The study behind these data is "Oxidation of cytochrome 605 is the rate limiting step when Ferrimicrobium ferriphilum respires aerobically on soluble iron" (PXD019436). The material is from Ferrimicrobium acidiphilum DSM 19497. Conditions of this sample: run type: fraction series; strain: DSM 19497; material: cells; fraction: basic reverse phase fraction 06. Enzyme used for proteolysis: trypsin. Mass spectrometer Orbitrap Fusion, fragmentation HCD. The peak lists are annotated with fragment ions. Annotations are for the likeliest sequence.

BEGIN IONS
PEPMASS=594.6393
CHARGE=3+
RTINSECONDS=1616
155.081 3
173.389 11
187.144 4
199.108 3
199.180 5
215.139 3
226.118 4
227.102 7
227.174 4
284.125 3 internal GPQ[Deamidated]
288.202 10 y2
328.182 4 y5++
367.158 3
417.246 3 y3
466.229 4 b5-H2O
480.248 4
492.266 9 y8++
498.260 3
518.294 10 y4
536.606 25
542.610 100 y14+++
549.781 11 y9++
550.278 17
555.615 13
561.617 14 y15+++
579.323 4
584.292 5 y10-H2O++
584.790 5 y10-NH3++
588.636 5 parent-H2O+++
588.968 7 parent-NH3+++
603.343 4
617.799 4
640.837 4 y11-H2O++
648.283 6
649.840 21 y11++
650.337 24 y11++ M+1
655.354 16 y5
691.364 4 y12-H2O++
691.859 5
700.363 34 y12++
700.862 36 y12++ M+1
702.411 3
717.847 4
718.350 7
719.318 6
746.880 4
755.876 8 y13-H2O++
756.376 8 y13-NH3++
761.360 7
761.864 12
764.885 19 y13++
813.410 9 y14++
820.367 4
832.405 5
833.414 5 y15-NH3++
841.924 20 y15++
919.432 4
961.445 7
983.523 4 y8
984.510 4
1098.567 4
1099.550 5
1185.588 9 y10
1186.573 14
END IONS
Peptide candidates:
* VGPQ[Deamidated]TISN[Deamidated]SQLHTELR (85%)
* VGPQ[Deamidated]TISNSQ[Deamidated]LHTELR (10%)
Too few site-determining ions to place the modification firmly.
Formula: C75H124N22O28 | Matched intensity: 65% | Cleavages seen: 12 of 15 | Measured neutral mass: 1780.896 Da | Order not fixed by the main ion series: S9-L11, L15-R16